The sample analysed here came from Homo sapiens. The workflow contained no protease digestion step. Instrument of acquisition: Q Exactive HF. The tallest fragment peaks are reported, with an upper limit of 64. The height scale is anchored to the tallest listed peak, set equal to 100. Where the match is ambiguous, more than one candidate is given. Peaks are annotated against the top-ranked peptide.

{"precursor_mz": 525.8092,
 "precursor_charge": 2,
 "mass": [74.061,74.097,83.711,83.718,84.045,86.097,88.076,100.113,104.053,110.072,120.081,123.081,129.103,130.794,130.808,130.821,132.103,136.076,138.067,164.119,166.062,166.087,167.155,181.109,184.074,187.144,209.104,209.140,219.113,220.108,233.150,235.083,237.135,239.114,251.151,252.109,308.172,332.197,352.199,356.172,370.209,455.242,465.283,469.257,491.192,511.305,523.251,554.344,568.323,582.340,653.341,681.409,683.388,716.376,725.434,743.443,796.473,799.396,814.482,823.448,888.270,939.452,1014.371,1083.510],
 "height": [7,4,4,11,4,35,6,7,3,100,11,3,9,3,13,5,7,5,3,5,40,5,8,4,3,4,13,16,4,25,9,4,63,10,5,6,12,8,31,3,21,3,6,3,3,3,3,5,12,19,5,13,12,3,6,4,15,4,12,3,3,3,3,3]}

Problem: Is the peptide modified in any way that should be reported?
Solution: None.

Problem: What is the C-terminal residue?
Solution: L/I = leucine or isoleucine.

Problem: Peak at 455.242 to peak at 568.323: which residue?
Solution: The peaks are 113.081 apart, matching leucine or isoleucine (L/I) with residue mass 113.084.

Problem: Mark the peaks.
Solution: [(74.061, "immonium T"), (86.097, "immonium L/I"), (110.072, "immonium H"), (120.081, "immonium F"), (132.103, "y1"), (181.109, "internal HA-28"), (209.104, "internal HA"), (209.140, "a2"), (219.113, "internal AF"), (233.150, "y2"), (237.135, "b2"), (239.114, "internal HT"), (251.151, "internal IH"), (308.172, "b3"), (332.197, "internal AFL"), (352.199, "y3-18"), (356.172, "internal HAF"), (370.209, "y3"), (455.242, "b4"), (465.283, "y4-18"), (469.257, "internal HAFL"), (511.305, "internal FLIH"), (568.323, "b5"), (681.409, "b6"), (725.434, "y6-18"), (743.443, "y6"), (796.473, "y7-18"), (814.482, "y7")]

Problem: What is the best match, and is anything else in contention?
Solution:
#1 VHAFLIHTL [99%]

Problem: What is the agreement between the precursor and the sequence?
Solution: The m/z should be 525.8084 in theory, so the error is +1.6 ppm.

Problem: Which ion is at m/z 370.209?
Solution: m/z 370.209 is assigned as y3, that is, the last 3 residues (HTL), charge 1+.

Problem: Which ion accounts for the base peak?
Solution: m/z 110.072 is assigned as immonium H, that is, the immonium ion of histidine.